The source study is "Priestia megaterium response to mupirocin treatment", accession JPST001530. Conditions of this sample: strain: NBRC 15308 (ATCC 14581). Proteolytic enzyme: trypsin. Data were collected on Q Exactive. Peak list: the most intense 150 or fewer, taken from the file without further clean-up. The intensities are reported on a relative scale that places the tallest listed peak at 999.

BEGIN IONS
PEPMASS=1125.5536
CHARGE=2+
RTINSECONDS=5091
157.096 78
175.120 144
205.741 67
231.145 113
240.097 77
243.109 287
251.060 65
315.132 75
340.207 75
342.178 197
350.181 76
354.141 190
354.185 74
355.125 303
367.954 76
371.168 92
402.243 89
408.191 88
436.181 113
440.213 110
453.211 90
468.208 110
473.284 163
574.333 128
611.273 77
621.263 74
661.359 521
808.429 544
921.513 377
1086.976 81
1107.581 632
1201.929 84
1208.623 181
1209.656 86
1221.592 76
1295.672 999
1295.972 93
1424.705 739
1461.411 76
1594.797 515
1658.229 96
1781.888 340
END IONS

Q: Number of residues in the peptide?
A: It contains 22 residues.

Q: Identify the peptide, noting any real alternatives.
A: VGGQQGEGIESTGEIFSTALNR, almost certain, 99%

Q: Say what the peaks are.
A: 157.096 = b2, 175.120 = y1, 243.109 = int. GGQ, 315.132 = int. QGE, 342.178 = b4, 371.168 = int. GGQQ, 402.243 = y3, 453.211 = b5-NH3, 473.284 = y4, 574.333 = y5, 661.359 = y6, 808.429 = y7, 921.513 = y8, 1107.581 = y10, 1208.623 = y11, 1295.672 = y12, 1424.705 = y13, 1594.797 = y15

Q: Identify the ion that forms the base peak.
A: m/z 1295.672 = y12; the last 12 residues (STGEIFSTALNR), charge 1+.